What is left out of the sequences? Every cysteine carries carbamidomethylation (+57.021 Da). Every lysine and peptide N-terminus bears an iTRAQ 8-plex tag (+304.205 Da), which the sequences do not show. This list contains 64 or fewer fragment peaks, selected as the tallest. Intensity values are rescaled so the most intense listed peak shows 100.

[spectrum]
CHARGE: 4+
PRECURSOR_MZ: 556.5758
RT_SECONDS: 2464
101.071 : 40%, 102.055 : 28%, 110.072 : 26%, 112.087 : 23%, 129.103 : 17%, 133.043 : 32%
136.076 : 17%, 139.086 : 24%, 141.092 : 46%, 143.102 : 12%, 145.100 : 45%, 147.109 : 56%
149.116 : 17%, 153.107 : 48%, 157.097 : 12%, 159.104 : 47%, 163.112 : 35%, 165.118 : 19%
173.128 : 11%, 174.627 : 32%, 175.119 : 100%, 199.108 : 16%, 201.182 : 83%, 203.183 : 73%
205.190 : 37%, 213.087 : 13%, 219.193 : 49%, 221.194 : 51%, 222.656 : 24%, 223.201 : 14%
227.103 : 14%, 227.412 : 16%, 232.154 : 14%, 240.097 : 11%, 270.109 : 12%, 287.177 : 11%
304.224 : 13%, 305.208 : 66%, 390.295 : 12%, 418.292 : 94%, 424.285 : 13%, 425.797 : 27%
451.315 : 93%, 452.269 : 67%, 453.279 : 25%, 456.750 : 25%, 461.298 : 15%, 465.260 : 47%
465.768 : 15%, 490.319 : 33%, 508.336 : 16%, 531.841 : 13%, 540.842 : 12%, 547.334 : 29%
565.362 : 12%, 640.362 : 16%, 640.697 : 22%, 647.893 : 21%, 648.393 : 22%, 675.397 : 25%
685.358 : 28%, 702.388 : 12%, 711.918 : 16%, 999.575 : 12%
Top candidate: IKETVDQVEELRR [very high]
Elemental formula: C82[13C]14H167N27[15N]2O30
Calculated monoisotopic mass: 2222.2844 Da
Error: -4.6 ppm
Intensity explained: 31%
Backbone bonds with an ion: 10 of 12
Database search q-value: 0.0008
Measured neutral mass: 2222.274 Da
Residues whose order the peaks leave open: V5-D6, L11-R12
Fragment ions: 101.071 (imm. Q) | 102.055 (imm. E) | 112.087 (imm. R-NH3) | 175.119 (y1) | 222.656 (y3++) | 287.177 (y4++) | 390.295 (a1) | 418.292 (b1) | 425.797 (b2++) | 456.750 (y7-NH3++) | 465.260 (y7++) | 490.319 (b3++) | 531.841 (b4-H2O++) | 540.842 (b4++) | 647.893 (b6++) | 648.393 (b6++ isotope) | 685.358 (y5-NH3) | 702.388 (y5) | 711.918 (b7++)

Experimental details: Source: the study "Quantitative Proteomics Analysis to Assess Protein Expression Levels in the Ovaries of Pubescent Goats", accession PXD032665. This sample is of Capra hircus origin. Recorded for this sample: strain: Anhui white goat; material: ovary; itraq mix: prepubertal and pubertal ovaries. Proteins were cut into peptides with trypsin. Run on Q Exactive HF.